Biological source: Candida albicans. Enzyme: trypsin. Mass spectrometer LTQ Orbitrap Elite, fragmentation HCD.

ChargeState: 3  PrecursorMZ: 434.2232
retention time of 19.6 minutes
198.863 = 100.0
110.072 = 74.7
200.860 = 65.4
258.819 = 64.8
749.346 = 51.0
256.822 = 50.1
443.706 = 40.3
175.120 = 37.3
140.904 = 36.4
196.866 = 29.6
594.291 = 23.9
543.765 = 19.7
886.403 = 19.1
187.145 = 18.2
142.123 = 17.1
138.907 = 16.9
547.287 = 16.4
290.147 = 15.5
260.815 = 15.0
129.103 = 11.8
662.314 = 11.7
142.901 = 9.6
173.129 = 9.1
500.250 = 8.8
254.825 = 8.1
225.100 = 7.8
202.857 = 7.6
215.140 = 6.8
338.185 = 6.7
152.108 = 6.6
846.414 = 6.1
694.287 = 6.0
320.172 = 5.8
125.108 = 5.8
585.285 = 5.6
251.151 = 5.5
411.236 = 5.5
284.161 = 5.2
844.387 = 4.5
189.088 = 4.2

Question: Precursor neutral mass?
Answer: The m/z less the proton mass (1.00728), all multiplied by 3, is 1299.648 Da.

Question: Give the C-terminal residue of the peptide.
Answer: Residue: arginine (R).

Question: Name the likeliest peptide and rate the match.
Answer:
#1 LTSLHSDKEDR (confidence 0.99)

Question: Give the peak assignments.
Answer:
immonium H 110.072
y1 175.120
a2 187.145
TS internal 189.088
b2 215.140
HS internal 225.100
LH internal 251.151
b3-H2O 284.161
y2 290.147
SLH-H2O internal 320.172
SLH internal 338.185
y7++ 443.706
y8++ 500.250
y9++ 543.765
y4 547.287
y10-H2O++ 585.285
y10++ 594.291
y5 662.314
y6 749.346
y7 886.403

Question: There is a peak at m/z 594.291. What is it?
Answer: mz=594.291; ion=y10++; description=the last 10 residues (TSLHSDKEDR), charge 2+

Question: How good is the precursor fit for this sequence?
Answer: Theoretical m/z 434.2212; mass error +4.5 ppm.